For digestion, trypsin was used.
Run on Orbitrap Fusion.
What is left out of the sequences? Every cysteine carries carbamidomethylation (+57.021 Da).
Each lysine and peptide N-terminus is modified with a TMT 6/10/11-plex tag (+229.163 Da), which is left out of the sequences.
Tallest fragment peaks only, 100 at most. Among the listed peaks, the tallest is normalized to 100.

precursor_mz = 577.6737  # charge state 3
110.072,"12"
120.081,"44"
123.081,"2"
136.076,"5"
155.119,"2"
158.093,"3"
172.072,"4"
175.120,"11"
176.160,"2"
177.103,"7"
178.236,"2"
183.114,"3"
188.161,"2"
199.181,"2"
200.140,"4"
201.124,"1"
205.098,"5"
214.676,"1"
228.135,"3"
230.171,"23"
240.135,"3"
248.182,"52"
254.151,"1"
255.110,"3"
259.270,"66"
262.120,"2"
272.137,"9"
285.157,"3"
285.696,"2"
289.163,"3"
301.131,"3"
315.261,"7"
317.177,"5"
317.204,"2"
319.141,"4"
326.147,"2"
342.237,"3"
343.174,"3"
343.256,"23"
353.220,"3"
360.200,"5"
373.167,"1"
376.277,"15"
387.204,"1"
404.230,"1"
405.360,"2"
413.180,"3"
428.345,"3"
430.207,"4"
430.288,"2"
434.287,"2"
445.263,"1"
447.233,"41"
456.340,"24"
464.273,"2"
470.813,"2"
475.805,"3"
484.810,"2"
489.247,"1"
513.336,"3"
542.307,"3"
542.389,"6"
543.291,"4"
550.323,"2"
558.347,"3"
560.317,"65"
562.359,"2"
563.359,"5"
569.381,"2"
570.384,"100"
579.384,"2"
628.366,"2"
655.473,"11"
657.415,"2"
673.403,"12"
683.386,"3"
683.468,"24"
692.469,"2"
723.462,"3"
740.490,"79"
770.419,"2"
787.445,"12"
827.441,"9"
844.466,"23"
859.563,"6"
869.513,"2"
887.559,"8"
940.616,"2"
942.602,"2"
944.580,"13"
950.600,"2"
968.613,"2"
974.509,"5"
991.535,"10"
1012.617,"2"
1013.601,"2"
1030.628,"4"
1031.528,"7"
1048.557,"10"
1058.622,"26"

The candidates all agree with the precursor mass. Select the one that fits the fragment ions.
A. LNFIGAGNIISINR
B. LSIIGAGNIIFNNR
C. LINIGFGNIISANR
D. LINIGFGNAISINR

C = LINIGFGNIISANR.

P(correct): 99%
Ions assigned:
175.120  y1
289.163  y2
360.200  y3
447.233  y4
560.317  y5
673.403  y6
787.445  y7
844.466  y8
991.535  y9
1048.557  y10
343.256  b1
456.340  b2
570.384  b3
683.468  b4
740.490  b5
887.559  b6
944.580  b7
1058.622  b8
158.093  y1-NH3
272.137  y2-NH3
343.174  y3-NH3
430.207  y4-NH3
542.307  y5-H2O
543.291  y5-NH3
770.419  y7-NH3
827.441  y8-NH3
974.509  y9-NH3
1031.528  y10-NH3
723.462  b5-NH3
315.261  a1
428.345  a2
542.389  a3
655.473  a4
859.563  a6
1030.628  a8
172.072  int(GN)
177.103  int(GF-CO)
183.114  int(IS-H2O)
200.140  int(IN-CO)
201.124  int(IS)
205.098  int(GF)
228.135  int(IN)
262.120  int(GFG)
285.157  int(NIG)
319.141  int(FGN)
120.081  imm F
230.171  whole tag